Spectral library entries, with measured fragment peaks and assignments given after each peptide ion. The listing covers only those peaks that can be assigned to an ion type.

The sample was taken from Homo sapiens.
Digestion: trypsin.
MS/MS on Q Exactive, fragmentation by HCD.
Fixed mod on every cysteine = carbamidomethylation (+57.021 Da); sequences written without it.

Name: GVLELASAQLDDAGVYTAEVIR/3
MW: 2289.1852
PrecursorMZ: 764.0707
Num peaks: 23
175.117 205 y1
185.163 91 int VL-CO
187.069 70 int DA
201.122 184 int LD-CO
213.158 113 int VL
215.138 113 int LE-CO
229.117 100 int LD
243.133 170 int LE
270.179 135 b3
300.153 113 int AEV
357.173 76 int QLD
387.269 158 y3
399.222 85 b4
516.307 137 y4
587.350 351 y5
688.392 503 y6
851.459 999 y7
1007.549 392 y9
1078.600 78 y10
1079.588 100 b11-H2O
1308.631 104 y12
1309.640 112 y12 iso1
1421.740 82 y13
Est. probability: 0.99

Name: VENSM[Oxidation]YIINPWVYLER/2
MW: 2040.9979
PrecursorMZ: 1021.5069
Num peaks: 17
159.090 177 immonium W
175.118 171 y1
201.122 186 a2
229.117 273 b2
244.092 132 int EN
343.159 123 b3
349.115 104 int NSM[Oxidation]
512.182 98 int NSM[Oxidation]Y
580.306 458 y4
679.372 146 y5
945.481 138 y7-NH3
962.506 999 y7
1076.549 945 y8
1189.631 921 y9
1302.715 555 y10
1465.778 449 y11
1548.818 88 y12-CH4SO
Est. probability: 0.99

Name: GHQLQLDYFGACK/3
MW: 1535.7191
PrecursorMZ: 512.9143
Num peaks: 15
110.071 285 immonium H
120.081 999 immonium F
129.102 257 y1-H2O
133.043 241 immonium C(cam)
136.075 818 immonium Y
147.112 265 y1
195.087 338 b2
307.143 468 y2
323.146 468 b3
435.200 628 y4
436.233 213 b4
564.286 314 b5
582.267 390 y5
745.322 164 y6
792.386 183 b7
Est. probability: 0.99

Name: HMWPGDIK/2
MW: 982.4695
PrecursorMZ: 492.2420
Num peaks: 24
70.065 39 immonium P
84.081 190 immonium K-NH3
86.097 303 immonium L/I
110.071 999 immonium H
129.102 336 y1-H2O
130.086 333 y1-NH3
147.112 626 y1
159.091 30 immonium W
241.111 147 a2
242.185 51 y2-H2O
260.196 450 y2
269.106 671 b2
290.132 56 int MW-CO
318.125 60 int MW
375.223 36 y3
383.193 102 int PGDI
432.243 36 y4
437.174 231 b3-H2O
455.185 297 b3
529.297 428 y5
697.359 38 y6-H2O
698.351 39 y6-NH3
715.375 188 y6
724.286 152 b6
Est. probability: 0.99

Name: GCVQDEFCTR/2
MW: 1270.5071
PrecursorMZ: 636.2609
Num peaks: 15
101.071 223 immonium Q
120.080 132 immonium F
133.042 108 immonium C(cam)
175.118 198 y1
190.064 164 a2
218.059 999 b2
228.133 118 int VQ
317.126 149 b3
436.196 140 y3
583.265 343 y4
712.306 411 y5
827.333 768 y6
938.367 378 y7-NH3
955.390 633 y7
1054.452 341 y8
Est. probability: 0.99